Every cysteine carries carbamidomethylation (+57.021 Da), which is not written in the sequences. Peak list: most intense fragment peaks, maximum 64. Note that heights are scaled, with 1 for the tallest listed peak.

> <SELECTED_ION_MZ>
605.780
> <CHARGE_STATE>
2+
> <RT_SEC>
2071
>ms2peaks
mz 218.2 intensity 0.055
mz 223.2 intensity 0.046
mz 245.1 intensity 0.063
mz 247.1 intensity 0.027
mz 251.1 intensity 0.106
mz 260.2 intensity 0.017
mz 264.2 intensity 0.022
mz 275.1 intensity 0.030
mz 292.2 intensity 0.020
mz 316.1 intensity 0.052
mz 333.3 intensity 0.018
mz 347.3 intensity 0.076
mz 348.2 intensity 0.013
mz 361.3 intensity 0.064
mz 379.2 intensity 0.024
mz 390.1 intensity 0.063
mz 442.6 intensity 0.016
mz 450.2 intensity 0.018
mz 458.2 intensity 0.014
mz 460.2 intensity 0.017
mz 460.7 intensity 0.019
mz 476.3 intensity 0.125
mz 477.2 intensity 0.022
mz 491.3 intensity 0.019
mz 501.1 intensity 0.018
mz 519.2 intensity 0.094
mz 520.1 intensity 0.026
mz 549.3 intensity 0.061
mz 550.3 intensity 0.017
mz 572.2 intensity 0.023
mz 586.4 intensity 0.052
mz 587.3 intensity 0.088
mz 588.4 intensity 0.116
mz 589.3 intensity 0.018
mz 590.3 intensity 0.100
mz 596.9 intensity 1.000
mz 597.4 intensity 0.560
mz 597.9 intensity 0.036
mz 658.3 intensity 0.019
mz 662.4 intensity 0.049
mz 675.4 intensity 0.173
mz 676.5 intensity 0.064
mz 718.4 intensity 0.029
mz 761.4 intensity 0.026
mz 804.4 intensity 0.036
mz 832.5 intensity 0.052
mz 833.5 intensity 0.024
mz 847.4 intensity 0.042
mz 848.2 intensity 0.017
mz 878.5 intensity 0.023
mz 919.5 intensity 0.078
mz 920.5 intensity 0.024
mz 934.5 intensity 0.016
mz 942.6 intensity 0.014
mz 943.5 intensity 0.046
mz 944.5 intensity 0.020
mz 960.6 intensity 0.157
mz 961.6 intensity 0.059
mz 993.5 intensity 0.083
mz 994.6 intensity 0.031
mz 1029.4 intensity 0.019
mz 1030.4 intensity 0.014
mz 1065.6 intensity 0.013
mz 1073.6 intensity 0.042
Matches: {"QYDEAQESLK": "99%"}
Modified residues: none; Explained intensity: 51%; Cleavages seen: 5 of 9; From protein: Centrosomal protein of 162 kDa (AB1Y20_020749, A0AB34JYA7); Residues: 177-186; Taxon: Prymnesium parvum; Order taken from the database: Q1-Y2, A5-Q6, S8-K10
Identified fragments: {"a2": 264.2, "b2-NH3": 275.1, "y3": 347.3, "a3": 379.2, "b3-NH3": 390.1, "y4": 476.3, "y4 iso1": 477.2, "b4-NH3": 519.2, "b4-NH3 iso1": 520.1, "y5-H2O": 586.4, "y5-NH3": 587.3, "b5-NH3": 590.3, "parent-H2O^2+": 596.9, "y6": 675.4, "y6 iso1": 676.5, "b6-NH3": 718.4, "y7": 804.4, "b7-NH3": 847.4, "b7-NH3 iso1": 848.2, "y8": 919.5, "y8 iso1": 920.5}

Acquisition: The specimen is from Prymnesium parvum. Proteolysis was carried out with trypsin. Acquisition details: instrument Orbitrap Fusion, fragmentation CID. Fragment tolerance: 0.5 m/z.